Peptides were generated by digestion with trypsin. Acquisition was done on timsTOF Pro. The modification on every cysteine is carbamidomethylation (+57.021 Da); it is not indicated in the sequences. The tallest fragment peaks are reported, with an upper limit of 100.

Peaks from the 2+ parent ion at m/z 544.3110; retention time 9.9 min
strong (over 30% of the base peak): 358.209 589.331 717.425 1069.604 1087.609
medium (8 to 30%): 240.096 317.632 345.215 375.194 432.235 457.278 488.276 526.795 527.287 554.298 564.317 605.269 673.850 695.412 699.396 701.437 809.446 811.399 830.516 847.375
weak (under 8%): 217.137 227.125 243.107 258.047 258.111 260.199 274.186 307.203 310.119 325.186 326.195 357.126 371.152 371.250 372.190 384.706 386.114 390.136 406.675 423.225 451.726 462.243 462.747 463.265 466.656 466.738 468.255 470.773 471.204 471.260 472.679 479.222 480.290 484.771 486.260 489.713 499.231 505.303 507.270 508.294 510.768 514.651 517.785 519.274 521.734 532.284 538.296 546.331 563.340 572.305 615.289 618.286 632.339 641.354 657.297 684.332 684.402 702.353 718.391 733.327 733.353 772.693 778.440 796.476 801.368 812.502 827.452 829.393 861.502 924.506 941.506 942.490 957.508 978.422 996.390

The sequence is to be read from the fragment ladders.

Precursor (2+) at m/z 544.3110: neutral mass 1086.607 Da.

y-ion ladder, read starting at the C-terminus, from H2O plus a proton (19.018):
y? 375.194: +356.176 = a stretch that the mass alone does not identify
y? 488.276: +113.082 = L/I
y? 589.331: +101.055 = T
y? 717.425: +128.094 = K
y? 830.516: +113.091 = L/I
From the last y ion to the whole peptide (MH+): 257.10 = a gap consistent with A + W, or C(+57.02) + P, or E + Q

b series, read from the N-terminus, beginning at a proton (1.007):
b2 258.111: +257.104 = a gap consistent with A + W, or E + Q
b? 827.452: +569.341 = a stretch that the mass alone does not identify
b? 941.506: +114.054 = N
Final b -> MH+ less water: 128.10 = K

b 827.452 plus y 375.194 differs from the neutral mass plus two protons by 114.02 = N

Reading, N- to C-terminus: (257.104 Da)LKTLNNK (unresolved stretches are given as masses). Read L as L or I.

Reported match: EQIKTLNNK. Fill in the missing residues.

257.104 Da is EQ, whose residues add up to 257.101.
Peptide mass: 1086.603 Da (calculated).

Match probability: 0.99
Fragment matches: [(240.096, "b2-H2O"), (258.111, "b2"), (375.194, "y3"), (457.278, "int KTLN"), (462.243, "b8-H2O^2"), (462.747, "b8-NH3^2"), (470.773, "y8-H2O^2"), (471.260, "b8^2"), (488.276, "y4"), (572.305, "y5-NH3"), (589.331, "y5"), (695.412, "b6-H2O"), (717.425, "y6"), (809.446, "b7-H2O"), (812.502, "y7-H2O"), (827.452, "b7"), (830.516, "y7"), (941.506, "b8"), (1087.609, "precursor")]